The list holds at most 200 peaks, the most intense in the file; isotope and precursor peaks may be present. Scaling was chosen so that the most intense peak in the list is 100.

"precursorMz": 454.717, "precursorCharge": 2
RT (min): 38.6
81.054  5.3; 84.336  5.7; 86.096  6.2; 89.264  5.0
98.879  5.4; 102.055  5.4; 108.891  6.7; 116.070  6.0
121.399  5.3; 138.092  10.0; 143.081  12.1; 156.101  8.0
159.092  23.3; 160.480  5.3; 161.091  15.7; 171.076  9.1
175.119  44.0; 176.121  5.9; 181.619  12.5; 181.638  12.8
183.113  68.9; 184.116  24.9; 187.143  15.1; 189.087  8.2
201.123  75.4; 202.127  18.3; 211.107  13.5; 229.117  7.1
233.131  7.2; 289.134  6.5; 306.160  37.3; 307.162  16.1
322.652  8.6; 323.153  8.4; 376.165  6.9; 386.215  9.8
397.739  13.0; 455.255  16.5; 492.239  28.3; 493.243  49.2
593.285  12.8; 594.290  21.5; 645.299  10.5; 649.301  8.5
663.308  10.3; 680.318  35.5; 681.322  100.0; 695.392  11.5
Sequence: EVSTWMR (prob. 98%)
Elemental formula: C39H61N11O12S
Calculated monoisotopic mass: 907.4222 Da
Bond coverage: 5 of 6
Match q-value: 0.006
Protein: Shewanella-like protein phosphatase 1 (SLP1, Q8L774)
Neutral mass: 907.419 Da
Stretches of unproven order: E1-V2
What each peak is:
102.06 a1
159.09 immonium W
175.12 y1
176.12 y1 isotope
201.12 a2
202.13 a2 isotope
211.11 b2-H2O
229.12 b2
289.13 y2-NH3
306.16 y2
307.16 y2 isotope
492.24 y3
593.29 y4
680.32 y5

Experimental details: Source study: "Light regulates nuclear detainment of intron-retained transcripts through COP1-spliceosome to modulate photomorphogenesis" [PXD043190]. The biological material was derived from Arabidopsis thaliana. Recorded for this sample: genotype: DCS3 overexpression (HA tag); treatment: immunoprecipitation bait DCS3 (HA tag). The proteins had been digested by trypsin. Spectra were acquired by HCD fragmentation; the instrument was Orbitrap Fusion.